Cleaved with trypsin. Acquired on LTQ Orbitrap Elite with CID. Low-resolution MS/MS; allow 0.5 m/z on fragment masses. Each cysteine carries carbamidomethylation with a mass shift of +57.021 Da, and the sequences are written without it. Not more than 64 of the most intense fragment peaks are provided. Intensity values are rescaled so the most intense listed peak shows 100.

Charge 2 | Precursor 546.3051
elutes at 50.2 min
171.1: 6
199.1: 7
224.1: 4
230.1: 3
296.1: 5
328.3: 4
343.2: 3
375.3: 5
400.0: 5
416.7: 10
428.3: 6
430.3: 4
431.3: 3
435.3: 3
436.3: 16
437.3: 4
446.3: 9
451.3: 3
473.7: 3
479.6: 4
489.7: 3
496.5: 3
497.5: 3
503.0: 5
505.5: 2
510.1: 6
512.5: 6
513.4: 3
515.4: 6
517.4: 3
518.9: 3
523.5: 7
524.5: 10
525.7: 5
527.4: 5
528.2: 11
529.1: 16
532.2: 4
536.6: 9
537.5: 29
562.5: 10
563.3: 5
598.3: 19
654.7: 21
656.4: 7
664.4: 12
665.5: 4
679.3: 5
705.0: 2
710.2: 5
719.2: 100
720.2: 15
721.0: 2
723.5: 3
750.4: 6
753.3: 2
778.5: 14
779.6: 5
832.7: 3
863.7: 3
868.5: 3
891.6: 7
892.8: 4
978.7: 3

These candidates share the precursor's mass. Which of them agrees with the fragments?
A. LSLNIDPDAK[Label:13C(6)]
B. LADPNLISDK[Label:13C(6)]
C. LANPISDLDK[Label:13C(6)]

Selected: A, LSLNIDPDAK[Label:13C(6)]. Matched fragment ions of the b and y series: 12 for A, 2 for B and 3 for C.

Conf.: 99%
Interpreted peaks: 428.3 (b4), 436.3 (y4), 437.3 (y4 M+1), 446.3 (y8(2+)), 537.5 (parent-18(2+)), 656.4 (b6), 664.4 (y6), 665.5 (y6 M+1), 778.5 (y7), 779.6 (y7 M+1), 868.5 (b8), 891.6 (y8), 892.8 (y8 M+1)